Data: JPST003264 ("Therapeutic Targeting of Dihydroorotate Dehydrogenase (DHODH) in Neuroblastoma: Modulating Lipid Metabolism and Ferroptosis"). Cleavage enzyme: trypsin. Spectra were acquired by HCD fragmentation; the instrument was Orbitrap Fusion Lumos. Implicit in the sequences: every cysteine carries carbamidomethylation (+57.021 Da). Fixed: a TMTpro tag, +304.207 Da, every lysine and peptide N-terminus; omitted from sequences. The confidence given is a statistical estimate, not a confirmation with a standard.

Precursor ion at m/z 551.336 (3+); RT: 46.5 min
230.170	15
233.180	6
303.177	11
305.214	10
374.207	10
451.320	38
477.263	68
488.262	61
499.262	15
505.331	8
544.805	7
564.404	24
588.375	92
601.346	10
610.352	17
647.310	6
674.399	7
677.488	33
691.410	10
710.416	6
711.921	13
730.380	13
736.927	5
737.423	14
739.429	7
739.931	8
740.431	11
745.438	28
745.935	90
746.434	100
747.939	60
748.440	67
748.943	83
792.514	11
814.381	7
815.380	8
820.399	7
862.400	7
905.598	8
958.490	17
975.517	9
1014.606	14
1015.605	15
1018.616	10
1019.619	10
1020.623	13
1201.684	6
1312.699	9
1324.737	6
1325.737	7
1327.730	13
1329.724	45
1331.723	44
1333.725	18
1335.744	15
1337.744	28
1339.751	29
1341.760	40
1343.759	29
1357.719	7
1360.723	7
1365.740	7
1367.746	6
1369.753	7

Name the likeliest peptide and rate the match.
GDNRLDLLK (0.99)

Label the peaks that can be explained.
| m/z | ion |
|---|---|
| 451.320 | y1 |
| 564.404 | y2 |
| 677.488 | y3 |
| 792.514 | y4 |
| 905.598 | y5 |
| 588.375 | y7^2+ |
| 477.263 | b2 |
| 374.207 | b4^2+ |
| 975.517 | b6 |
| 488.262 | b6^2+ |
| 544.805 | b7^2+ |
| 1201.684 | b8 |
| 601.346 | b8^2+ |
| 730.380 | b4-NH3 |
| 958.490 | b6-NH3 |
| 499.262 | DNRL internal |
| 305.214 | whole tag |

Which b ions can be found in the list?
b2, b4, b6, b7 and b8.

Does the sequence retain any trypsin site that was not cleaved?
The peptide has 1, after R4.

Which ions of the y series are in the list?
y1, y2, y3, y4, y5 and y7.